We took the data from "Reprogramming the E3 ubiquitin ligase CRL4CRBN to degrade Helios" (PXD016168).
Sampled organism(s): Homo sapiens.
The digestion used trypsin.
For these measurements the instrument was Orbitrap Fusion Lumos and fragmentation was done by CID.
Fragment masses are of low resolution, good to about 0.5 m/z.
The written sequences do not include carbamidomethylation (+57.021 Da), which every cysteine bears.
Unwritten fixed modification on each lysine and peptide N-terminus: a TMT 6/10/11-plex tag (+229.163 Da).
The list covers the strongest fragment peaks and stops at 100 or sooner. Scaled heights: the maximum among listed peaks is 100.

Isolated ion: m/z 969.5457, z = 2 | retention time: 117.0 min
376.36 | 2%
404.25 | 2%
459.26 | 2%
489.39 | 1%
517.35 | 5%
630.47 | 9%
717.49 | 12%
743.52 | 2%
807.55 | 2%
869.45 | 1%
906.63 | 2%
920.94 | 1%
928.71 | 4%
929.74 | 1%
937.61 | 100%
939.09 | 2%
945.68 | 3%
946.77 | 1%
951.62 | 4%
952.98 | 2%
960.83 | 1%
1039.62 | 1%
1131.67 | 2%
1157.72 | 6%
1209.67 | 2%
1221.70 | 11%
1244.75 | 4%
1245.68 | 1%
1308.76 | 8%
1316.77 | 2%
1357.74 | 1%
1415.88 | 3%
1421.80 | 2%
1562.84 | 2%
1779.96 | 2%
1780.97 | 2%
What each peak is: 404.25 -> b2; 489.39 -> a3; 517.35 -> b3; 630.47 -> b4; 717.49 -> b5; 807.55 -> y5; 906.63 -> y6; 945.68 -> b7; 946.77 -> b7 13C; 1131.67 -> b9; 1221.70 -> y9; 1308.76 -> y10; 1316.77 -> b11; 1415.88 -> b12; 1421.80 -> y11; 1562.84 -> b13
Potential peptides:
  SSLLSPMSVNAVM[Oxidation]K (99%)
PTMs: oxidation on M13
Formula: C78[13C]8H150N18[15N]2O25S2
Calculated monoisotopic mass: 1937.0732 Da
Explained intensity: 31%
Neutral mass: 1937.077 Da
Residues the ladder does not order: S1-S2, P6-M7, N10-A11